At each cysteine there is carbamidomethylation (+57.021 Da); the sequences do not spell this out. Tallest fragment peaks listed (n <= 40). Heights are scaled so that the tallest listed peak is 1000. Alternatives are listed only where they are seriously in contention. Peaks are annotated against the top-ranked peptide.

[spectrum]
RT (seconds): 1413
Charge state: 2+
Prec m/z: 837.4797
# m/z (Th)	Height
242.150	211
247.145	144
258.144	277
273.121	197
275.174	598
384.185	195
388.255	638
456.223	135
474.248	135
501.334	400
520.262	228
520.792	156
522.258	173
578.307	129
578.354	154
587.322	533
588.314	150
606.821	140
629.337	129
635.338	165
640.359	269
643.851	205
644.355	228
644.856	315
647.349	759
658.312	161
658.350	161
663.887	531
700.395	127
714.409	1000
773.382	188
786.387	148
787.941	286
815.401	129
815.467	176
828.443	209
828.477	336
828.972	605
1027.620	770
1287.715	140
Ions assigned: 275.17 = y2+ | 388.26 = y3+ | 501.33 = y4+ | 1027.62 = y9+ | 578.35 = y10++ | 663.89 = y12++ | 714.41 = y13++ | 787.94 = y14++ | 247.15 = b2+ | 647.35 = b6+ | 587.32 = b11++ | 643.85 = b12++ | 700.40 = b13++ | 258.14 = y2-NH3+ | 629.34 = b6-H2O+ | 522.26 = b10-NH3++ | 578.31 = b11-H2O++ | 635.34 = b12-NH3++ | 828.48 = p-H2O++ | 828.97 = p-NH3++ | 242.15 = internal IQ | 640.36 = internal PTNTIL | 644.36 = b12++ isotope | 644.86 = b12++ 2nd isotope
Putative IDs:
#1 VFTGNKPTNTILIQK	confident, 99%
Mods: none
Chemical formula: C76H128N20O22
Error: -3.8 ppm
Share of listed intensity explained: 77%
Cleavages seen: 8 of 14
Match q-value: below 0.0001
Protein match: Glucose-6-phosphate isomerase (pgi, A0AAC9D3M2)
Location: 462-476
Measured neutral mass: 1672.945 Da
Order not fixed by the main ion series: G4-N5, P7-I11, Q14-K15

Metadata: Sample organism: Flavobacterium sp. F52. The protease used was trypsin. MS instrument: Orbitrap Fusion.